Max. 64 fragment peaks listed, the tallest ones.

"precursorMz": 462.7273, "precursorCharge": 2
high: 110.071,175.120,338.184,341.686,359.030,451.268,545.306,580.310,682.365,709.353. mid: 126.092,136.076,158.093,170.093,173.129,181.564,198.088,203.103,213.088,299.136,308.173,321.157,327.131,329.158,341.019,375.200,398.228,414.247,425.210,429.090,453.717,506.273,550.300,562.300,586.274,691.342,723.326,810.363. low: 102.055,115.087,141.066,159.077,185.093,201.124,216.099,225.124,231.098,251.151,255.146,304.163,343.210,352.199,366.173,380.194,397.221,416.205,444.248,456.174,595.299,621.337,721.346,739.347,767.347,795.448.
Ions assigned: 175.120 y1 +R, 338.184 y2 +Y, 451.268 y3 +I, 580.310 y4 +E, 709.353 y5 +E, 216.099 b3 +GGT, 158.093 y1-NH3, 321.157 y2-NH3, 562.300 y4-H2O, 691.342 y5-H2O, 425.210 y7-H2O(2+), 198.088 b3-H2O, 327.131 b4-H2O, 456.174 b5-H2O, 453.717 prec-H2O(2+), 102.055 imm. E, 136.076 imm. Y
Rank 1: GGTEEIYR - 99%
Mods: none
Theoretical neutral mass: 923.4349 Da
Intensity explained: 37%
Backbone bonds with an ion: 5 of 7

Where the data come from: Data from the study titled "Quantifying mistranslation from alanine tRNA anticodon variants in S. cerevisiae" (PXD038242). Species of origin: Saccharomyces cerevisiae. Experimental condition: material: cells; medium: medium lacking leucine and uracil. For digestion, trypsin was used. Peptides were fragmented with HCD and the spectra were recorded on Orbitrap Eclipse.